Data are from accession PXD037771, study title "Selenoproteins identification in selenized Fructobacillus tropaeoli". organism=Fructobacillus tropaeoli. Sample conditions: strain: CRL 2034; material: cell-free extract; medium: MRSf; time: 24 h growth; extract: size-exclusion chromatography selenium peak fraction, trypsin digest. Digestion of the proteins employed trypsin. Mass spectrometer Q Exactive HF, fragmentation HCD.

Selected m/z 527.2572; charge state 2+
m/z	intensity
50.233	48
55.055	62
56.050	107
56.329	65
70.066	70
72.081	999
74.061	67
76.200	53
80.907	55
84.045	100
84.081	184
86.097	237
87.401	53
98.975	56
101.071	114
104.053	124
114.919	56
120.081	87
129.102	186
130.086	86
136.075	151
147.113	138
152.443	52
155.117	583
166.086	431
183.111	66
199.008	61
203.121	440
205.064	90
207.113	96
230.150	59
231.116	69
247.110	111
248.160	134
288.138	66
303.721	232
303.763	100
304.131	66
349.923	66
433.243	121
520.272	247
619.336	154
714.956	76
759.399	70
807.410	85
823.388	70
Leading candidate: VMGM[Oxidation]VSGQTK [70%]; VM[Oxidation]GMVSGQTK [25%]
The peaks do not settle the modification site.
Peak assignments (first sequence): 72.081 (imm(V)), 203.121 (a2), 520.272 (y5), 129.102 (y1-H2O), 84.081 (imm(K-NH3)), 619.336 (y6), 147.113 (y1), 248.160 (y2), 104.053 (imm(M)), 433.243 (y4), 101.071 (imm(Q)), 247.110 (internal M[Oxidation]V), 84.045 (imm(Q-NH3)), 205.064 (internal GM[Oxidation]), 130.086 (y1-NH3), 823.388 (y8), 759.399 (y8-CH4SO), 231.116 (b2), 74.061 (imm(T)), 288.138 (b3), 304.131 (internal GM[Oxidation]V), 230.150 (y2-H2O)